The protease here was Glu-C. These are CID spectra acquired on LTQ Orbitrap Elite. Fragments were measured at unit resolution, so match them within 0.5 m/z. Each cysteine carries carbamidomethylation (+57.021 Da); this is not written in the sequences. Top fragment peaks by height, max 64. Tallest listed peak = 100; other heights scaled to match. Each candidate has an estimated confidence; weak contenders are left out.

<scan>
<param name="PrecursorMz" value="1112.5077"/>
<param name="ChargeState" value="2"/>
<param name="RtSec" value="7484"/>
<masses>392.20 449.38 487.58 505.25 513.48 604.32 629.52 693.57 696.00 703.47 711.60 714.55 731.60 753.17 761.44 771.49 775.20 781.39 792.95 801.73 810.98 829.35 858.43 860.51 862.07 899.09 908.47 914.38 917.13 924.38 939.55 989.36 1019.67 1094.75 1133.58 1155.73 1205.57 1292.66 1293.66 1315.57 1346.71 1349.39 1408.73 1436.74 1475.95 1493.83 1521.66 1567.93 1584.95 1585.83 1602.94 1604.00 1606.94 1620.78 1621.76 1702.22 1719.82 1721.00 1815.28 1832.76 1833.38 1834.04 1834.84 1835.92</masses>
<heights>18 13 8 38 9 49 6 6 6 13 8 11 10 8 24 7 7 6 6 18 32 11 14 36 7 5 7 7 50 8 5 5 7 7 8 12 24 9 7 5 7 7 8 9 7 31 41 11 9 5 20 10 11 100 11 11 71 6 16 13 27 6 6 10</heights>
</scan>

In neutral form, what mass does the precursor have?
2223.001 Da, from (m/z − 1.00728) × 2.

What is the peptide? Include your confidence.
{"AGIFNDLGSGSNCDLVVIDEE": 0.99}

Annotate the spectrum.
* 392.20 = y3
* 505.25 = y4
* 604.32 = y5
* 703.47 = y6
* 731.60 = b7
* 771.49 = b8-17
* 858.43 = b9-17
* 1019.67 = b11
* 1133.58 = b12
* 1205.57 = y10
* 1292.66 = y11
* 1408.73 = b14
* 1436.74 = y13
* 1493.83 = y14
* 1521.66 = b15
* 1606.94 = y15
* 1620.78 = b16
* 1621.76 = b16 13C
* 1719.82 = b17
* 1721.00 = b17 13C
* 1835.92 = y17

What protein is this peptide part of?
Probable proteasome subunit beta type-2 (pup1, Q09841), residues 196 to 216.

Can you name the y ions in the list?
y3, y4, y5, y6, y10, y11, y13, y14, y15 and y17.

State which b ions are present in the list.
b7, b11, b12, b14, b15, b16 and b17.

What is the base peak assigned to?
The ion at m/z 1620.78 is b16, corresponding to the first 16 residues (AGIFNDLGSGSNCDLV), charge 1+.